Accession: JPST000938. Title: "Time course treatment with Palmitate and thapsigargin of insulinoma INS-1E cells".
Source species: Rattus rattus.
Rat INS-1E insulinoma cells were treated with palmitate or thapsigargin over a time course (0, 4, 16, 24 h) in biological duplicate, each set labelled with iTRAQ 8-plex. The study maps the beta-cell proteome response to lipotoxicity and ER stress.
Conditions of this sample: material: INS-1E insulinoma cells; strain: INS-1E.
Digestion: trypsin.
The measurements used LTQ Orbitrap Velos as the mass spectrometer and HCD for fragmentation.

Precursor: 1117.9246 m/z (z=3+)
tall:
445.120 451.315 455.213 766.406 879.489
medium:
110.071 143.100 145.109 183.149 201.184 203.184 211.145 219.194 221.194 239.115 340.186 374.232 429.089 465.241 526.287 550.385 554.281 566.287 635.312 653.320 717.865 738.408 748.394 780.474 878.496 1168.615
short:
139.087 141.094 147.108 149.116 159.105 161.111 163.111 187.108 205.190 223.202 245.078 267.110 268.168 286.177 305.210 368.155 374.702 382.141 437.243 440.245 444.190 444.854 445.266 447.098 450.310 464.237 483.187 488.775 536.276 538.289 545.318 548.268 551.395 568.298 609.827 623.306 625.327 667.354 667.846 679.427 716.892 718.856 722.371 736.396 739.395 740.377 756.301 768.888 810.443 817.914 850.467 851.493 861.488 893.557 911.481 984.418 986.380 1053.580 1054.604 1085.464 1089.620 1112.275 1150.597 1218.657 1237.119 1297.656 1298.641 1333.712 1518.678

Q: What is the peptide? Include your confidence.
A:
* (itraq8)-C(cam)TSLLPLEDVVSVVTHEDC(cam)ITEVK(itraq8) 99%

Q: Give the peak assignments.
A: b5 (879.489) | int PLED (455.213) | b4 (766.406) | y1 (451.315) | y2 (550.385) | b3 (653.320) | b1 (465.241) | y4 (780.474) | int PLE (340.186) | b4-H2O (748.394) | immonium H (110.071) | int PLEDV (554.281) | y9²⁺ (717.865) | b2 (566.287) | int LP-CO (183.149) | b3-H2O (635.312) | a4 (738.408) | int TH (239.115) | y7 (1168.615) | int LP (211.145) | y6 (1053.580) | a5 (851.493) | cleaved tag (305.210) | int VS (187.108) | y3 (679.427) | y8 (1297.656) | b7 (1089.620) | y5 (893.557) | b5-H2O (861.488) | a1 (437.243) | a2 (538.289) | y7-H2O (1150.597) | int VVS-H2O (268.168) | int VVS (286.177) | int HE (267.110) | y8 M+1 (1298.641) | int THED (483.187) | y2 M+1 (551.395) | int ED (245.078) | a3 (625.327) | int THE (368.155) | b8 (1218.657) | y11²⁺ (817.914)

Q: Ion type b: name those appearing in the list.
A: b1, b2, b3, b4, b5, b7 and b8.

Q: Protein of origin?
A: Inositol 1,4,5-trisphosphate-gated calcium channel ITPR3 (Itpr3, Q63269, Rattus norvegicus), residues 1387 to 1410.